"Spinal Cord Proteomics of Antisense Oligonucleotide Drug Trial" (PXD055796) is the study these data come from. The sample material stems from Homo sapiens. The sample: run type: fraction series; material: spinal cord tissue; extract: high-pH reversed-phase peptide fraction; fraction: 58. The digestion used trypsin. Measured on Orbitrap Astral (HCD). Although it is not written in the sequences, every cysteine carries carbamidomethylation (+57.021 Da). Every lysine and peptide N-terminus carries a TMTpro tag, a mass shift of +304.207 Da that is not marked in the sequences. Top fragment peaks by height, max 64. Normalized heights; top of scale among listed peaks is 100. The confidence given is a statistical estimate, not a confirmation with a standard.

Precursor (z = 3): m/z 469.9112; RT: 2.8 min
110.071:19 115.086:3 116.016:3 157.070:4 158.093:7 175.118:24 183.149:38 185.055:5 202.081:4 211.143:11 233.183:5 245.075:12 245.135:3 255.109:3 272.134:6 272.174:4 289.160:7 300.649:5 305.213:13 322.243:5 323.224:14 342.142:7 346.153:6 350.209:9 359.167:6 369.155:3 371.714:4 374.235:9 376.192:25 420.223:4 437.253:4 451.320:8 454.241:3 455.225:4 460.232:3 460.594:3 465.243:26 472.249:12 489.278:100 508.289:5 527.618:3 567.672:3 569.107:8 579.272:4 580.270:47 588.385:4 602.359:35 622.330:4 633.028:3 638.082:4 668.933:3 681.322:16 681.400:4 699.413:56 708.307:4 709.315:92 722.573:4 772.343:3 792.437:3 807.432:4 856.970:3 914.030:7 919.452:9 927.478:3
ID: CDEPILSNR (confidence 0.99)
PTMs: only the fixed ones
Calculated monoisotopic mass: 1406.7149 Da
Neutral mass: 1406.712 Da
Order not fixed by the main ion series: none
Annotation: y1-NH3 158.093, y1 175.118, int(PI-CO) 183.149, int(SN) 202.081, int(PI) 211.143, int(DE) 245.075, y2-NH3 272.134, y2 289.160, whole tag 305.213, y6(2+) 350.209, y3-NH3 359.167, y3 376.192, a1 437.253, b1 465.243, y8(2+) 472.249, y4 489.278, b2 580.270, y5 602.359, a3 681.322, y6-H2O 681.400, y6 699.413, b3 709.315, b5 919.452